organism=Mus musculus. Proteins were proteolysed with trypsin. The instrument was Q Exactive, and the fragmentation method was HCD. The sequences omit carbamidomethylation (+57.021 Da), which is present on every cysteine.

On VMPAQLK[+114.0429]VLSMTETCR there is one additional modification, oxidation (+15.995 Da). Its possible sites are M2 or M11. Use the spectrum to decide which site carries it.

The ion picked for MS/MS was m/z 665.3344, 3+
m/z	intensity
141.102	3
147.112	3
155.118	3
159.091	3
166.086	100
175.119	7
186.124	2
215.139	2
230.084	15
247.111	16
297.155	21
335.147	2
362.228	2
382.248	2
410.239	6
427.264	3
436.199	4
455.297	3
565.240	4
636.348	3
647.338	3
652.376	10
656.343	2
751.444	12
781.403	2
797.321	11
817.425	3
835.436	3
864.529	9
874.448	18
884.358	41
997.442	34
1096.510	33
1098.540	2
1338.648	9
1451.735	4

Assigned site M2: VM[+15.9949]PAQLK[+114.0429]VLSMTETCR. y7 at 884.358, y8 at 997.442 and y9 at 1096.510 can be explained by M2 but not by M11.

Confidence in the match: 0.99
Identified fragments: 175.12 -> y1 | 247.11 -> b2 | 297.16 -> internal PAQ | 335.15 -> y2 | 410.24 -> internal PAQL | 436.20 -> y3 | 455.30 -> internal LK[+114.0429]V | 565.24 -> y4 | 652.38 -> internal PAQLK[+114.0429] | 656.34 -> b6 | 751.44 -> internal PAQLK[+114.0429]V | 797.32 -> y6 | 874.45 -> y14^2+ | 884.36 -> y7 | 997.44 -> y8 | 1096.51 -> y9 | 1338.65 -> y10 | 1451.74 -> y11